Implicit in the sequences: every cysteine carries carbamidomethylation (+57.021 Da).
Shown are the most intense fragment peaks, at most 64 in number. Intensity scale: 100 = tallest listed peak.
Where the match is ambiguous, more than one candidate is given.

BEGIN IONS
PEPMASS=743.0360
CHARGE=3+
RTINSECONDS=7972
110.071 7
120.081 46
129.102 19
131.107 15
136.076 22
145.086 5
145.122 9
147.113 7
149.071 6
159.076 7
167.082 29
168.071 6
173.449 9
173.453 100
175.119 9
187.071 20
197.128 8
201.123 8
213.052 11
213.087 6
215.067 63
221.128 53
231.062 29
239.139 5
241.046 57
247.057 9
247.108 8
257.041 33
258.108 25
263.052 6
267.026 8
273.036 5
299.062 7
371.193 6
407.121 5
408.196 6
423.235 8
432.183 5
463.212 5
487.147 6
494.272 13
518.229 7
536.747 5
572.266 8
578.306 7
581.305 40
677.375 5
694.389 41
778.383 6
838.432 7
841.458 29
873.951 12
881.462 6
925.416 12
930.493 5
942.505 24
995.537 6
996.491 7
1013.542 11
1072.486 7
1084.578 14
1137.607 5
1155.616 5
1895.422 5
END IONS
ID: DAAIM(+15.99)LFM(+15.99)FAAATFISAFTR
Est. probability: 0.99
Modified residues: oxidation on M5 and oxidation on M8
Elemental formula: C103H155N23O28S2
Calculated mass: 2226.0853 Da
Precursor error: +0.4 ppm
Cleavages seen: 16 of 19
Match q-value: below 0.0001
Protein: C4-dicarboxylate transporter DcuA (dcuA, A0AA86ANN6)
Residues: 259-278
Species: Sulfurospirillum multivorans
Order not shown by the fragments: D1-A2, L6-F7, F18-T19
Ion assignments: 120.08 imm(F), 159.08 a2, 175.12 y1, 187.07 b2, 258.11 b3, 371.19 b4, 408.20 int. M(+15.99)LF, 423.24 y3, 494.27 y4, 518.23 b5, 581.31 y5, 694.39 y6, 778.38 b7, 841.46 y7, 925.42 b8, 942.51 y8, 995.54 y9-H2O, 1013.54 y9, 1072.49 b9, 1084.58 y10, 1137.61 y11-H2O, 1155.62 y11
Further peaks fit a co-eluting peptide: VHVGNNVGIGVDHTIYALIDGFVQFQR, 4+, precursor 742.89. Ions: 578.31 y4, 677.38 y5, 881.46 y7, 996.49 y8

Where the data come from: Species listed for the study: Sulfurospirillum multivorans and Sulfurospirillum cavolei NBRC 109482. Recorded for this sample: material: cells; extract: crude extract, short SDS gel cleanup. The protein sample was treated with trypsin for digestion. Data were collected with HCD fragmentation on Orbitrap Fusion.